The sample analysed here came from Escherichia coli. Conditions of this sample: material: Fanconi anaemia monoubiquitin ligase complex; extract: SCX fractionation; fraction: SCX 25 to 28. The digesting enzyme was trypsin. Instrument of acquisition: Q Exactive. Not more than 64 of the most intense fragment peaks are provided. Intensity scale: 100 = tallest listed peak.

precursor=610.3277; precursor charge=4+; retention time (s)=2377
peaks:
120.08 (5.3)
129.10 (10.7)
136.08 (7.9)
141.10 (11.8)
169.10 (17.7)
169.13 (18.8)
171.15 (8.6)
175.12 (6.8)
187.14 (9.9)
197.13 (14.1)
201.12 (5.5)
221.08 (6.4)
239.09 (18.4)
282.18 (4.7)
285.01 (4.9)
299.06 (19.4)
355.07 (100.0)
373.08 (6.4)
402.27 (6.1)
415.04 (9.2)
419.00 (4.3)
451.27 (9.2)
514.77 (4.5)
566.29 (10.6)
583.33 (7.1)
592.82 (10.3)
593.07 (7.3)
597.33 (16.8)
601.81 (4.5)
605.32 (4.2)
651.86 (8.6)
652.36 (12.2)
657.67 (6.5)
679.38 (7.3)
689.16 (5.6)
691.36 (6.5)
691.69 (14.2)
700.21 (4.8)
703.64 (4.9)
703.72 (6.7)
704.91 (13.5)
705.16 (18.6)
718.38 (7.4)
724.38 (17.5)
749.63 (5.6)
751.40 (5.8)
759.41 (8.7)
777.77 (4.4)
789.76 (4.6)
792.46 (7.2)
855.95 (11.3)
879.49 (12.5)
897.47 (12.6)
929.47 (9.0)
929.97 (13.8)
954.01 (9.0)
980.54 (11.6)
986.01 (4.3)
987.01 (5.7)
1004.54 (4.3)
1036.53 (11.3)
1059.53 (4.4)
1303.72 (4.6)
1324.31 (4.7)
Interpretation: APVVTIM[Oxidation]GHVDHGKTSLLDYIR
Confidence in the match: firm, 99%
Modifications: oxidation on M7; Elemental formula: C108H176N30O32S; Calculated mass: 2437.2788 Da; Mass error: +1.2 ppm; Source protein: Translation initiation factor IF-2 (infB, P0A706); Residues: 391-412; Residues the ladder does not order: G8-D11, G13-K14, Y20-I21
Fragment annotation:
169.10: b2
724.38: y19+++
691.69: y18+++ isotope
929.97: y16++ isotope
897.47: y16-CH4SO++
879.49: y7
652.36: y11++ isotope
141.10: a2
980.54: y8
1036.53: y18++
855.95: y15++
566.29: y4
451.27: y3
929.47: y16++
954.01: y17-CH4SO++
651.86: y11++
136.08: immonium Y
679.38: y5
792.46: y6
583.33: y10++
175.12: y1
691.36: y18+++
657.67: y17+++
789.76: y21+++
1004.54: y18-CH4SO++
986.01: y17++